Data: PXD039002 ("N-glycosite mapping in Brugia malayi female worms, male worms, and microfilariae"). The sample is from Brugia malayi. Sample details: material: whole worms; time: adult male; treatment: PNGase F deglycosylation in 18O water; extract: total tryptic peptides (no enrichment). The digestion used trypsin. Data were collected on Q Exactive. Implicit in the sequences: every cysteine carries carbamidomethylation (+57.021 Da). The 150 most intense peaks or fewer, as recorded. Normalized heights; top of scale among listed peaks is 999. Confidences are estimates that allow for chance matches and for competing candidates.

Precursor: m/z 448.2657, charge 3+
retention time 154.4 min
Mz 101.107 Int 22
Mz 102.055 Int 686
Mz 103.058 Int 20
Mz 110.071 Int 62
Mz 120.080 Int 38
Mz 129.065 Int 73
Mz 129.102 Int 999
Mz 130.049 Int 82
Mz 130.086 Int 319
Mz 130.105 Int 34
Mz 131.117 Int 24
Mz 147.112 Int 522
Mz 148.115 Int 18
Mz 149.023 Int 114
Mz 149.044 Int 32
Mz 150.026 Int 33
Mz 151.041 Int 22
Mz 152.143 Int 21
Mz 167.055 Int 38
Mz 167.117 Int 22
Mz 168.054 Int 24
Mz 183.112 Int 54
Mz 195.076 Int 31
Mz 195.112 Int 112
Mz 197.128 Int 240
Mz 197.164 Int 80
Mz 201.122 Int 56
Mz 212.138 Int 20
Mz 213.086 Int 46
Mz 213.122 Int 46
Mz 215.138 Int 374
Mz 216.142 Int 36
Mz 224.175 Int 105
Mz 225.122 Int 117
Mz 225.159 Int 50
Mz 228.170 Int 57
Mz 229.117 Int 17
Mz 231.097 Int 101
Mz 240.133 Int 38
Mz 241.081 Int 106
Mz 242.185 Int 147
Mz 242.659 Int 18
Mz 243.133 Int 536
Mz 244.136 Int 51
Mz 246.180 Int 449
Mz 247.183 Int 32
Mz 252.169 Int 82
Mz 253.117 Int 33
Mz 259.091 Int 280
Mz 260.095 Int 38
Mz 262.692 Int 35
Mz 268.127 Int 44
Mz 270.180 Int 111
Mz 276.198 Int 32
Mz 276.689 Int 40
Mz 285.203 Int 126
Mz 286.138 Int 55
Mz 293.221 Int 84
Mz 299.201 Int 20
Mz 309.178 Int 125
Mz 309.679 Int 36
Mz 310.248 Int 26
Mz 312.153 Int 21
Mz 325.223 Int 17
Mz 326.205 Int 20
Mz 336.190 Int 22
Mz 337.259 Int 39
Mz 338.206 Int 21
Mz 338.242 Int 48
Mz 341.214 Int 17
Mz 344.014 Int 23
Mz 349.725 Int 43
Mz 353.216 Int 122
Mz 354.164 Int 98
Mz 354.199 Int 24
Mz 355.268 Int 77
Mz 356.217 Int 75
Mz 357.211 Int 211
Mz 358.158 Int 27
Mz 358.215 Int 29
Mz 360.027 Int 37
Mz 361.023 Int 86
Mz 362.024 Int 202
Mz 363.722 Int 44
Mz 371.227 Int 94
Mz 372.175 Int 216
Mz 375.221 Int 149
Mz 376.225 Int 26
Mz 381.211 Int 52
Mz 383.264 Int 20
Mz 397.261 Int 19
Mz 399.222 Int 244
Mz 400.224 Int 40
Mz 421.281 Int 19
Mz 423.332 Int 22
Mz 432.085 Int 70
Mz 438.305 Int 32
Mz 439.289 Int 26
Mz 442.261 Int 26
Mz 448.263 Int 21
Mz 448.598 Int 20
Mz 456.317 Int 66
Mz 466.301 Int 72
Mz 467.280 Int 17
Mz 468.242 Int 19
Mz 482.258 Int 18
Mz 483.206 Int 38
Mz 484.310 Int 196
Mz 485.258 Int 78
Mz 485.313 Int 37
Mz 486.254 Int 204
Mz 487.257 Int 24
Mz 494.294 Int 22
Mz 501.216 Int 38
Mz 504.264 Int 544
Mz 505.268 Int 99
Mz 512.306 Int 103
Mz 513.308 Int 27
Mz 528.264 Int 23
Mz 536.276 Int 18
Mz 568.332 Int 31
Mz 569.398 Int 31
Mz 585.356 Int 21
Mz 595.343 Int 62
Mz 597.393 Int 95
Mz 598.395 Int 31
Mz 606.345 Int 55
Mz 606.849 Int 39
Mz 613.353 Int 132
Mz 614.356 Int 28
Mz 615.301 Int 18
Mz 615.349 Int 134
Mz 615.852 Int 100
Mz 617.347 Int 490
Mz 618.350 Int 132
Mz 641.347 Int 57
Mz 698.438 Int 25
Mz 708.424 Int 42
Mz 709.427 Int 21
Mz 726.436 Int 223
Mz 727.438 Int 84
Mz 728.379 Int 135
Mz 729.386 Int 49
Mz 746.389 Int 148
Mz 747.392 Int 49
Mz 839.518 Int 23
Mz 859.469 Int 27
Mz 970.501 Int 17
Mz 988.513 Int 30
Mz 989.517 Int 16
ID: IKLELEIEEVK, probability 99%
PTMs: none; Molecular formula: C61H107N13O20; Error: -0.2 ppm; Share of listed intensity explained: 61%; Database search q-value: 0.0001; Precursor neutral mass: 1341.775 Da; Residues the ladder does not order: none
Annotation: 129.102: y1-H2O, 102.055: imm. E, 504.264: y4, 147.112: y1, 617.347: y5, 246.180: y2, 130.086: y1-NH3, 726.436: b6, 372.175: int. ELE, 357.211: y3-H2O, 486.254: y4-H2O, 484.310: b4, 375.221: y3, 746.389: y6, 242.185: b2, 728.379: y6-H2O, 615.349: y10(2+), 618.350: y5 13C, 309.178: y5(2+), 353.216: int. KLE-H2O, 224.175: b2-H2O, 615.852: y10(2+) 13C, 505.268: y4 13C, 354.164: int. ELE-H2O, 597.393: b5, 371.227: int. KLE, 727.438: b6 13C, 485.258: int. LELE, 355.268: b3, 356.217: int. LEL, 466.301: b4-H2O, 456.317: a4, 228.170: y2-H2O, 606.345: y10-H2O(2+), 225.159: b2-NH3, 729.386: y6-H2O 13C, 747.392: y6 13C, 338.242: b3-NH3, 363.722: b6(2+), 708.424: b6-H2O, 606.849: y10-H2O(2+) 13C, 337.259: b3-H2O, 501.216: int. EIEE, 485.313: b4 13C, 309.679: y5(2+) 13C, 130.105: y1-H2O 13C, 247.183: y2 13C, 598.395: b5 13C, 569.398: a5, 988.513: y8, 358.215: y3-H2O 13C, 859.469: y7, 358.158: int. EEV, 376.225: y3 13C, 442.261: prec-H2O(3+), 698.438: a6, 487.257: y4-H2O 13C, 839.518: b7, 101.107: imm. K, 448.263: prec(3+), 709.427: b6-H2O 13C, 338.206: int. LEL-H2O, 448.598: prec(3+) 13C, 103.058: imm. E 13C, 299.201: b5(2+), 148.115: y1 13C, 242.659: b4(2+), 467.280: b4-NH3, 970.501: y8-H2O, 989.517: y8 13C